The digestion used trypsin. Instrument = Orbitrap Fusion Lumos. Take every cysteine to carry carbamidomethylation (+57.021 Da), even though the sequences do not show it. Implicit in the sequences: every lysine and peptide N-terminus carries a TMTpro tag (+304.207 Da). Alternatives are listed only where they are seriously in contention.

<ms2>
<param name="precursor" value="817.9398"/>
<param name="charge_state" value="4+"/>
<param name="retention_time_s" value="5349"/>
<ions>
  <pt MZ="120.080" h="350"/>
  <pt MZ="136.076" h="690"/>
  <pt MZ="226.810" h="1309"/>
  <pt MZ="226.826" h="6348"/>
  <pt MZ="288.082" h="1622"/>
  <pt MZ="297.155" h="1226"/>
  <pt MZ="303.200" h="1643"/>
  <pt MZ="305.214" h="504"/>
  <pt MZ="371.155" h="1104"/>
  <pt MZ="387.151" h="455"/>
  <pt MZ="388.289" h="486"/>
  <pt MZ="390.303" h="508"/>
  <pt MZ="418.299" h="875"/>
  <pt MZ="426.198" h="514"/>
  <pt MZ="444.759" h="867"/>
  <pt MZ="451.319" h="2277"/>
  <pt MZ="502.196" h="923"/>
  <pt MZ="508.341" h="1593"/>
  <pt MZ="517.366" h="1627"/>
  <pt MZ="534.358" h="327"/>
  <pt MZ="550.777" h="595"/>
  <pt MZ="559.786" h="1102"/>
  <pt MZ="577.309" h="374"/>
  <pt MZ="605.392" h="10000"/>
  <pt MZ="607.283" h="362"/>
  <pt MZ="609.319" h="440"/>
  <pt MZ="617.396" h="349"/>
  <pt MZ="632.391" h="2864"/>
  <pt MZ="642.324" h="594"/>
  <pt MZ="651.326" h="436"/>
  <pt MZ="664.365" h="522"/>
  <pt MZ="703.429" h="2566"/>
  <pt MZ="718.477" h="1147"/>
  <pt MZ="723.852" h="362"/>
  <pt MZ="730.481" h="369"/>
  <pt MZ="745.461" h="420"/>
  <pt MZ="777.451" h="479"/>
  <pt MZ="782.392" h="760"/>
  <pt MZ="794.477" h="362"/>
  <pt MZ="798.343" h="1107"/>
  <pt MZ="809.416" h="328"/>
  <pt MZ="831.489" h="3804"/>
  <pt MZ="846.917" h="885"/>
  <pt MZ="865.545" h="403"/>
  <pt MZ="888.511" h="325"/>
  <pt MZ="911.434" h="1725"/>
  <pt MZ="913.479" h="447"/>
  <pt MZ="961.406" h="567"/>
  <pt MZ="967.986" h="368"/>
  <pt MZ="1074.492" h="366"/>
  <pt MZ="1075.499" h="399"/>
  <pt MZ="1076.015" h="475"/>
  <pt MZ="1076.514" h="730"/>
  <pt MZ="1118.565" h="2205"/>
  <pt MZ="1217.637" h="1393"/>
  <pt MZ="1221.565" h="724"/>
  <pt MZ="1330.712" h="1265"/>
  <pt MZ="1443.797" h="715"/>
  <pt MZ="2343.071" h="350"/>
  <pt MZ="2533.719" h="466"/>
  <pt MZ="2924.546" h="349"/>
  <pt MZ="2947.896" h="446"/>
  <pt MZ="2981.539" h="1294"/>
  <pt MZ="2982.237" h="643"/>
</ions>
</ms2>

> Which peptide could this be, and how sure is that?
IVDAQGN(deam)DVLIPGTDMPAQYFLPGK
P(correct): 0.95

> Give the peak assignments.
Imm-F (120.080), Imm-Y (136.076), int(GN(deam)D) (288.082), int(PAQ) (297.155), y3^2 (303.200), whole tag (305.214), int(PGTD) (371.155), int(GN(deam)DV) (387.151), a1 (390.303), b1 (418.299), y1 (451.319), int(PGTDM) (502.196), y2 (508.341), b2 (517.366), y3 (605.392), int(PAQYF) (607.283), b3 (632.391), b4 (703.429), y4 (718.477), b5 (831.489), y5 (865.545), b6 (888.511), y14^2 (913.479), b8 (1118.565), b9 (1217.637), b10 (1330.712), b11 (1443.797)

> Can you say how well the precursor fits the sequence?
The calculated m/z equals 817.9409; accordingly, the error equals -1.4 ppm.

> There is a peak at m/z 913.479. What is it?
Assignment for m/z 913.479: y14^2, i.e. the last 14 residues (PGTDMPAQYFLPGK), charge 2+.